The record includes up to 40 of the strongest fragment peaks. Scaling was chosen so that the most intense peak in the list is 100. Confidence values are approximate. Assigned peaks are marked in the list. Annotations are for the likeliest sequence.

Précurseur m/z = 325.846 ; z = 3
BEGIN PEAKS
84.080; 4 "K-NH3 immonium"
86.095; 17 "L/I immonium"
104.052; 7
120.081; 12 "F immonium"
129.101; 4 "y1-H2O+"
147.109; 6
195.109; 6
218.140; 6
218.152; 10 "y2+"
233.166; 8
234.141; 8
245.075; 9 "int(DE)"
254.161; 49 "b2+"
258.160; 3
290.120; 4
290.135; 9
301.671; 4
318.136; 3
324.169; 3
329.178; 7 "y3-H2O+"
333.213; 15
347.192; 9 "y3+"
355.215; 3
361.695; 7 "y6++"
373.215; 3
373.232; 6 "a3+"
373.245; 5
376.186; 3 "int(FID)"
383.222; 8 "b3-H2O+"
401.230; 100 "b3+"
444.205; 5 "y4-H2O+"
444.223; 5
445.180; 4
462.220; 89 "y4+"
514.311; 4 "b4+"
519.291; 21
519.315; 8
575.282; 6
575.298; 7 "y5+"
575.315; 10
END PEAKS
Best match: RPFIDEAK
Match confidence: 98%
Alternatives: none
Modifications: none | Elemental formula: C44H70N12O13 | Monoisotopic mass: 974.5185 Da | Matched intensity: 70% | Cleavages seen: 5 of 7 | Stretches of unproven order: R1-P2, A7-K8

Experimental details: Species of origin: Homo sapiens. Tryptic peptides from 4 µg cell lysate, injected onto 2 m monolithic silica C18 capillary column (100 µm i.d.), 8 h gradient at 500 nL/min, TripleTOF 5600. Proteolysis was carried out with trypsin. The instrument was TripleTOF 5600.